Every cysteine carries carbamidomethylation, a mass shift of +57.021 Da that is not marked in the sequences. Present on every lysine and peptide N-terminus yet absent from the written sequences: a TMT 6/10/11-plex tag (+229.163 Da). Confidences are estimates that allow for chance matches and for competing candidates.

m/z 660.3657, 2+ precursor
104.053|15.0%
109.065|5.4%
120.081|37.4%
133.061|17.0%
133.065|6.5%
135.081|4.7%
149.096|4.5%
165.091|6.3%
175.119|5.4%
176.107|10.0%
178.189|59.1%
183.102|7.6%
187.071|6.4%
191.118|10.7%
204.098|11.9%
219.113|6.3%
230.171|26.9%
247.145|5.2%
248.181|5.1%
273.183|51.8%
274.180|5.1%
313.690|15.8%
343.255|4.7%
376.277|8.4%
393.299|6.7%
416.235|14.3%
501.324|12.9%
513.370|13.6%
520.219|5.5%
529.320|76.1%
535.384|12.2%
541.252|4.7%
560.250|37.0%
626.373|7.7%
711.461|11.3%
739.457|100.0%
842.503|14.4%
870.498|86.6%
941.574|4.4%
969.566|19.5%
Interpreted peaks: y1 = 133.061; y2 = 204.098; b2 = 416.235; b3 = 529.320; b4 = 626.373; b5 = 739.457; b6 = 870.498; b7 = 969.566; y2-NH3 = 187.071; a3 = 501.324; a5 = 711.461; a6 = 842.503; a7 = 941.574; int(FA-CO) = 191.118; int(FA) = 219.113; int(VF) = 247.145; imm(M) = 104.053; imm(F) = 120.081; intact tag = 230.171
Shortlist: {"EGLPLMVFAN": "firm"}
Modified residues: only the fixed ones
Elemental formula: C58[13C]4H99N12[15N]O16S
Calculated monoisotopic mass: 1318.7158 Da
Precursor mass error: +0.8 ppm
Explained intensity: 63%
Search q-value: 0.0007
Species: Homo sapiens
Cleavage: one end was not made by the enzyme

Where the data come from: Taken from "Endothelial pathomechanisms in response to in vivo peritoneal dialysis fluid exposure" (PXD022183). Sample source (organism): Homo sapiens. Proteins were proteolysed with trypsin. Mass spectrometer Q Exactive, fragmentation HCD.